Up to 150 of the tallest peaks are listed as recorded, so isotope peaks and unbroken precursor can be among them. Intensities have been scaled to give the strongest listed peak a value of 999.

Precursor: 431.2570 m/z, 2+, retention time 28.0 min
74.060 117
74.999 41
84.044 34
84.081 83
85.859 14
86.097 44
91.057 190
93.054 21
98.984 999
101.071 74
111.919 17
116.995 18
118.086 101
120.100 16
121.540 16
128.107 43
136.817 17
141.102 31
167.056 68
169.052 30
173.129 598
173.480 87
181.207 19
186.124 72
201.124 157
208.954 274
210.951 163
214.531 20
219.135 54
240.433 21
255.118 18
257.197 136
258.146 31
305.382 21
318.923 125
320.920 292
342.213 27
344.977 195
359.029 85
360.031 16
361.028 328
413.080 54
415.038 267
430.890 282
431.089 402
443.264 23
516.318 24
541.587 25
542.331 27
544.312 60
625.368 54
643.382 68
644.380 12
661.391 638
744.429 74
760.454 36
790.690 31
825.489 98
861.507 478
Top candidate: TVGKGVTTV [99%]
Mods: none
Molecular formula: C37H68N10O13
Mass error: +3.1 ppm
Matched intensity: 35%
Backbone bonds with an ion: 7 of 8
Taxon: Homo sapiens
Measured neutral mass: 860.499 Da
Order not fixed by the main ion series: K4-G5
Fragment matches:
y1+: 118.086
y2+: 219.135
y7+: 661.391
y8+: 760.454
b2+: 201.124
b3+: 258.146
b5+: 443.264
b6+: 542.331
b7+: 643.382
b8+: 744.429
b7-H2O+: 625.368
a1+: 74.060
a2+: 173.129
precursor+: 861.507
VGKG internal: 342.213
imm K-NH3: 84.081
b7+ isotope: 644.380

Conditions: Species of origin: Homo sapiens. Experimental condition: run type: fraction series; strain: SK-N-MC expressing HLA-A*02:01; material: cells; health: Ewing sarcoma; treatment: untreated; extract: HLA class I peptides (bb7.2 immunoprecipitation); fraction: 1. The peptides under study were measured in the absence of a protease digestion step. Analysis was carried out on Orbitrap Fusion.